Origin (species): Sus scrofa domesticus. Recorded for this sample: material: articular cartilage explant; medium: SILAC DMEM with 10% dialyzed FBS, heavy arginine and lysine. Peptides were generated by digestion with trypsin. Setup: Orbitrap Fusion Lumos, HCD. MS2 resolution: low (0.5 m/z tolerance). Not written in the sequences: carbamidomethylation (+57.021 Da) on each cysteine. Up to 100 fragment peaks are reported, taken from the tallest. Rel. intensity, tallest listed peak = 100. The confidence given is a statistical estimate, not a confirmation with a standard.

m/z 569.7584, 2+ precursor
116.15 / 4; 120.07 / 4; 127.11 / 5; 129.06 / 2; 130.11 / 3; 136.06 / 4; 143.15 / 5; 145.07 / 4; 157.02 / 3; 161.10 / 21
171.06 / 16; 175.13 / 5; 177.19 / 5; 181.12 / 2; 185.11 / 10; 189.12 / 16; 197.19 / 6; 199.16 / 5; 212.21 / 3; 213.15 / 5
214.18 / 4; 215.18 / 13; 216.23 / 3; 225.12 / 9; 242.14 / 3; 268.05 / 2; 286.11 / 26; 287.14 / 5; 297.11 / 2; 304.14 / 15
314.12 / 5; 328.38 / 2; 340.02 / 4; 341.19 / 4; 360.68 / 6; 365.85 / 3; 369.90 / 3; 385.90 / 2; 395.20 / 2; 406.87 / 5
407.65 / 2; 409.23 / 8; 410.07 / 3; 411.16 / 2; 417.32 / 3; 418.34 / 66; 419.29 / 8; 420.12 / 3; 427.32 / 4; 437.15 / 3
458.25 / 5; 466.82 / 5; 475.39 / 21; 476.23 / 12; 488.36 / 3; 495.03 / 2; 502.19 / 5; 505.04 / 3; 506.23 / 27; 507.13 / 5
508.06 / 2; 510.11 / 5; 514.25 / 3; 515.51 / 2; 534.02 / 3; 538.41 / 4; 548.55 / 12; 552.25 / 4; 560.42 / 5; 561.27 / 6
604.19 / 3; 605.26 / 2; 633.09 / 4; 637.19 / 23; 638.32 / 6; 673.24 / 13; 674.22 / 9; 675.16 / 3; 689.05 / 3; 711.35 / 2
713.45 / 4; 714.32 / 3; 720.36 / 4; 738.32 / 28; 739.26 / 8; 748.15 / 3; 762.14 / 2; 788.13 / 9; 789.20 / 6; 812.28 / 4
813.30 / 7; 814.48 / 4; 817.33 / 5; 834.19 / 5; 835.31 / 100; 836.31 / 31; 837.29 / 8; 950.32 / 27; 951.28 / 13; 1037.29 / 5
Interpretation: TSDPTMSSFR[Label:13C(6)15N(4)]
How sure: confident
Also possible: none in contention
PTMs: a heavy SILAC label on R10
Formula: C40[13C]6H73N9[15N]4O18S
Theoretical neutral mass: 1137.5000 Da
Mass error: +2.0 ppm
Explained intensity: 57%
Backbone bonds with an ion: 6 of 9
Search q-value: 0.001
Measured neutral mass: 1137.502 Da
Order not shown by the fragments: T1-S2, S7-F9
Peaks accounted for:
m/z 835.31: y7
m/z 418.34: y7^2+
m/z 836.31: y7 isotope
m/z 738.32: y6
m/z 950.32: y8
m/z 506.23: y4
m/z 286.11: b3-18
m/z 637.19: y5
m/z 161.10: a2
m/z 171.06: b2-18
m/z 189.12: b2
m/z 304.14: b3
m/z 951.28: y8 isotope
m/z 185.11: y1
m/z 409.23: y7-18^2+
m/z 739.26: y6 isotope
m/z 638.32: y5 isotope
m/z 507.13: y4 isotope
m/z 817.33: y7-18
m/z 502.19: b5
m/z 314.12: y2-18
m/z 120.07: imm F
m/z 633.09: b6